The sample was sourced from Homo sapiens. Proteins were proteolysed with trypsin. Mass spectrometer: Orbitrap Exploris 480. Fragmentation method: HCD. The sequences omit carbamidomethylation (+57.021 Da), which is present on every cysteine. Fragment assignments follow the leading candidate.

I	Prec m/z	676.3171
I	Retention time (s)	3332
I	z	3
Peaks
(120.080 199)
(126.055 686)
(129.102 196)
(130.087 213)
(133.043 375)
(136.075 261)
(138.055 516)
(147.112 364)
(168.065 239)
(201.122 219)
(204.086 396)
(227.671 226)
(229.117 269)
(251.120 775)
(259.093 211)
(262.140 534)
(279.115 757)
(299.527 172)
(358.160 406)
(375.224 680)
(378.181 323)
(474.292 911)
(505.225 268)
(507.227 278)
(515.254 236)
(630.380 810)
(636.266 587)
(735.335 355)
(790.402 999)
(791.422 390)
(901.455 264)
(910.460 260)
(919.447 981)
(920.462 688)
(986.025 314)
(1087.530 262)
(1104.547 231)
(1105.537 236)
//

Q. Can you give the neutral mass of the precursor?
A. In daltons, 2025.929, from (m/z − 1.00728) × 3.

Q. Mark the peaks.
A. {"y1+ +K": 147.112, "y2+ +D": 262.140, "y3+ +L": 375.224, "y4+ +V": 474.292, "y6+ +GV": 630.380, "y7+ +C": 790.402, "y8+ +E": 919.447, "y10+ +GQ": 1104.547, "b2+ +MF": 279.115, "b3+ +V": 378.181, "b4+ +E": 507.227, "b5+ +E": 636.266, "b6+ +V": 735.335, "y1-H2O+": 129.102, "y1-NH3+": 130.087, "y8-H2O+": 901.455, "y9-H2O++": 515.254, "y10-NH3+": 1087.530, "a2+": 251.120, "internal VE-CO": 201.122, "internal VE": 229.117, "internal EE": 259.093, "internal VEE": 358.160, "internal FVEE": 505.225, "immonium F": 120.080, "immonium C(cam)": 133.043}

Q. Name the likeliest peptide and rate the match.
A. MFVEEVSTGQECGVVLDK (secure, 99%)

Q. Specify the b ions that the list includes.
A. b2, b3, b4, b5 and b6.